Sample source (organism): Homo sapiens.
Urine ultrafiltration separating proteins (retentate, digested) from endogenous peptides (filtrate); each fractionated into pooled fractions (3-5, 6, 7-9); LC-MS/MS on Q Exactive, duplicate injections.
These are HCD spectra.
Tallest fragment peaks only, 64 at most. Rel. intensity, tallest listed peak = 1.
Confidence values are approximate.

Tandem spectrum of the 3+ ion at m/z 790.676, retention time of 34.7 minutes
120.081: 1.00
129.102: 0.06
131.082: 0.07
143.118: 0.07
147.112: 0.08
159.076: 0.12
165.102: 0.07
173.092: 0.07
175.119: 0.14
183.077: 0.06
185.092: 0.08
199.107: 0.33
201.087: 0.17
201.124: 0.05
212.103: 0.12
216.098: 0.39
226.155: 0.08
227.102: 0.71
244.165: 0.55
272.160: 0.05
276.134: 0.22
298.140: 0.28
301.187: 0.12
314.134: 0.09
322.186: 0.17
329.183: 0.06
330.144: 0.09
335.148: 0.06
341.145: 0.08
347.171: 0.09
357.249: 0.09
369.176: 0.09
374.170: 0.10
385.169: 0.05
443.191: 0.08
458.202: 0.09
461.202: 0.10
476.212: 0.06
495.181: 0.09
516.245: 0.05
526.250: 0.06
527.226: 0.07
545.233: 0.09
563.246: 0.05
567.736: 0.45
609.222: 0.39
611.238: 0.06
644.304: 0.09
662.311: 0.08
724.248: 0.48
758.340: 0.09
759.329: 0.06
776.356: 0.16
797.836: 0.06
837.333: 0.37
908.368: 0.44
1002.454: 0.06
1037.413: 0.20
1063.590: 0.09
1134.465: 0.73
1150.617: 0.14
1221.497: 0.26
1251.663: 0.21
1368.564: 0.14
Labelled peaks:
immonium F	120.081
y9	1134.465
int PE	227.102
y5	724.248
y9 2+	567.736
y7	908.368
int QS	216.098
y4	609.222
y6	837.333
int PE-CO	199.107
int PEA	298.140
y10	1221.497
int FQ	276.134
y8	1037.413
b2	201.087
b7	776.356
y11	1368.564
y1	175.119
int NP	212.103
int PEF	374.170
int PEFS	461.202
y3	495.181
b5-H2O	545.233
b3-H2O	330.144
int SPE	314.134
b6-H2O	644.304
b7-H2O	758.340
b4-H2O	458.202
int AFQ	347.171
int SP	185.092
int NPE	341.145
b6	662.311
a2	173.092
y2	335.148
y13 2+	797.836
b7-NH3	759.329
b9	1002.454
int PEALD	526.250
b4	476.212
b2-H2O	183.077
int SPEA	385.169
b5	563.246
Putative peptide: EAFQSVNPEFSPEALDNC[+57.0215]C[+57.0215]R (prob. 99%)
Elemental formula: C99H148N28O36S2 | Calculated mass: 2369.0052 Da | Intensity explained: 78% | Backbone bonds with an ion: 16 of 19 | Protein match: Sodium/nucleoside cotransporter 1 (SLC28A1, O00337) | Position in protein: 621-640 | Protein's organism: Homo sapiens | Order not shown by the fragments: E1-A2, F3-Q4, P8-E9